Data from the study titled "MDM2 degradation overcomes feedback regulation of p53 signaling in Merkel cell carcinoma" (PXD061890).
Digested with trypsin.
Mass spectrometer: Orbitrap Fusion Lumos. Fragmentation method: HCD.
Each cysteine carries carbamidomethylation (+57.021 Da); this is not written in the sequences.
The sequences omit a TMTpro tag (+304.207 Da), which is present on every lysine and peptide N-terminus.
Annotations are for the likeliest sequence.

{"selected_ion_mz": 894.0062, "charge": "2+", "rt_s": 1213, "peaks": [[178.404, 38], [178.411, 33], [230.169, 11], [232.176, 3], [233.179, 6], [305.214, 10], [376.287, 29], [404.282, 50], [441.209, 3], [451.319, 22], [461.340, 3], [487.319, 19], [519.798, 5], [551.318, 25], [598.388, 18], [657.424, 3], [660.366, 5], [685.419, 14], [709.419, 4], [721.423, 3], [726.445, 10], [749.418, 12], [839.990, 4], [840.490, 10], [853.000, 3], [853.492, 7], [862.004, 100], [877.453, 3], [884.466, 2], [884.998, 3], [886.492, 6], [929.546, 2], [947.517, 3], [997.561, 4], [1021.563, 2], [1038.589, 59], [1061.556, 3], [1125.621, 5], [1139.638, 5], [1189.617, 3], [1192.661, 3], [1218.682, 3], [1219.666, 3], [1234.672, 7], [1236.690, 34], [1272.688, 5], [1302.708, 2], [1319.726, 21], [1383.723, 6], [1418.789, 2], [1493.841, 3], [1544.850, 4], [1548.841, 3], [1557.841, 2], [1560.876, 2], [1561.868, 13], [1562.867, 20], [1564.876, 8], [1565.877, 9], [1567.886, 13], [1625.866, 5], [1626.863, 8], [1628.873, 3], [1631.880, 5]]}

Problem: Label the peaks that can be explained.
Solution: y1 (451.319) | y2 (598.388) | y3 (726.445) | y4 (840.490) | y6 (1038.589) | y6^2 (519.798) | y7 (1139.638) | y8 (1236.690) | y9 (1383.723) | b1 (404.282) | b2 (551.318) | b4 (749.418) | b6 (947.517) | b7 (1061.556) | b8 (1189.617) | y3-NH3 (709.419) | y6-NH3 (1021.563) | y8-H2O (1218.682) | y8-NH3 (1219.666) | y9-CH4SO (1319.726) | b2-CH4SO (487.319) | b4-CH4SO (685.419) | b7-CH4SO (997.561) | b8-CH4SO (1125.621) | b9-CH4SO (1272.688) | a1 (376.287) | a4 (721.423) | precursor-CH4SO^2 (862.004) | precursor-H2O^2 (884.998) | int PTNQ (441.209) | cleaved tag (305.214)

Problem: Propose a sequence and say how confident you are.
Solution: VM(+15.99)PTPTNQFK
Probability: 0.99

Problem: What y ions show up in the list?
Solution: y1, y2, y3, y4, y6, y7, y8 and y9.

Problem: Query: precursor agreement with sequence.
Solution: The theoretical m/z is 894.0045, which gives an error of +1.9 ppm.